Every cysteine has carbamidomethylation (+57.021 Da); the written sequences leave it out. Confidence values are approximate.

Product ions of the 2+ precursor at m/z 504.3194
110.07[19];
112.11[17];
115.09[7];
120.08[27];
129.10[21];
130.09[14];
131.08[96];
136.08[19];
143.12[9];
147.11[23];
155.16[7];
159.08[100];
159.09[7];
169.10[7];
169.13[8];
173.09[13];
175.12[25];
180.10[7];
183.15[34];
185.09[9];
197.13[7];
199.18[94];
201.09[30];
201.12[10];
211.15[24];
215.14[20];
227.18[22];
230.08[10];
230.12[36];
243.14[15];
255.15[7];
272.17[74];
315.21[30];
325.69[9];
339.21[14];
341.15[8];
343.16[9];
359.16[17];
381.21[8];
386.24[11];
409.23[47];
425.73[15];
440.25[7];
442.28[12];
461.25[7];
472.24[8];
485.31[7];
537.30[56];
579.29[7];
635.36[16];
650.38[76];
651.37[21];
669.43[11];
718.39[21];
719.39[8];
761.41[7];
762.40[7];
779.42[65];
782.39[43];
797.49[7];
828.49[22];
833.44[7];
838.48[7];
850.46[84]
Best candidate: [+26.0157]-IAQAIVAPAK
Est. probability: 40%
Observed mass: 1006.624 Da
Labelled peaks: 112.11 a1, 129.10 y1-18, 130.09 y1-17, 147.11 y1, 183.15 a2, 201.12 y2-17, 211.15 b2, 315.21 y3, 339.21 b3, 386.24 y4, 485.31 y5, 669.43 y7, 797.49 y8

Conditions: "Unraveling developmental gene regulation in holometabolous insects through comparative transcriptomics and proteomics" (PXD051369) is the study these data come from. The sample under study is from Bombyx mori. Conditions of this sample: material: whole animal; time: egg, freshly laid (white); stage: egg. The proteins were cleaved with trypsin. MS instrument: Orbitrap Exploris 480 | fragmentation: HCD.